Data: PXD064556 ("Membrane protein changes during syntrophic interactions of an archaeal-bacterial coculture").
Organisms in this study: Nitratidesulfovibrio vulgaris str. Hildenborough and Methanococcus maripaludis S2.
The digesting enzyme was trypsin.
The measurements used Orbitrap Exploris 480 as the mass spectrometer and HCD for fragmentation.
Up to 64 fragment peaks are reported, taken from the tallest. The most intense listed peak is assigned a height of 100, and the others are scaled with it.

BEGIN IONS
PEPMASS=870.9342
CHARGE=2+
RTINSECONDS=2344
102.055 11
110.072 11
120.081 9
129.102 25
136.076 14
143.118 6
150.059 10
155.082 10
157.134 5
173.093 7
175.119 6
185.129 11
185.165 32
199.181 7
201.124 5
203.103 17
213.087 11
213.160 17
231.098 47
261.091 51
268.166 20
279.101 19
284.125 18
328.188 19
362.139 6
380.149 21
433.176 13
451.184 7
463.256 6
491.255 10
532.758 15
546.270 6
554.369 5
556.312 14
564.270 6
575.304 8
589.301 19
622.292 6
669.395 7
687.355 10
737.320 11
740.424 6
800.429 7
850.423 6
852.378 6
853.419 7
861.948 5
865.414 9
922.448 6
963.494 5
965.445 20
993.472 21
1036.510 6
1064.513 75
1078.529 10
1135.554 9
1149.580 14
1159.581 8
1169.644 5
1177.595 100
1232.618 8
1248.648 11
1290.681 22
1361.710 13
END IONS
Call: LVDYMDKGAAIIATEM (prob. 99%)
PTMs: none
Precursor error: +3.7 ppm
Intensity explained: 70%
Source protein: Large ribosomal subunit protein uL10 (rpl10, Q6M0L1)
Protein positions: 84-99
Species: Methanococcus maripaludis
Measured neutral mass: 1739.854 Da
Termini: one end was not made by the enzyme
Stretches of unproven order: L1-V2, G8-A9
Fragment ions:
102.055	imm. E
136.076	imm. Y
150.059	y1
155.082	int. AT-H2O
157.134	int. AI-CO
173.093	int. AT
185.129	int. AI
185.165	a2
203.103	int. TE-CO
213.087	int. TE-H2O
213.160	b2
231.098	int. TE
261.091	y2-H2O
279.101	y2
328.188	b3
362.139	y3-H2O
380.149	y3
433.176	y4-H2O
451.184	y4
463.256	a4
491.255	b4
532.758	b10++
564.270	y5
589.301	b11++
622.292	b5
737.320	b6
865.414	b7
993.472	b9
1036.510	a10
1064.513	b10
1159.581	b11-H2O
1177.595	b11
1290.681	b12
1361.710	b13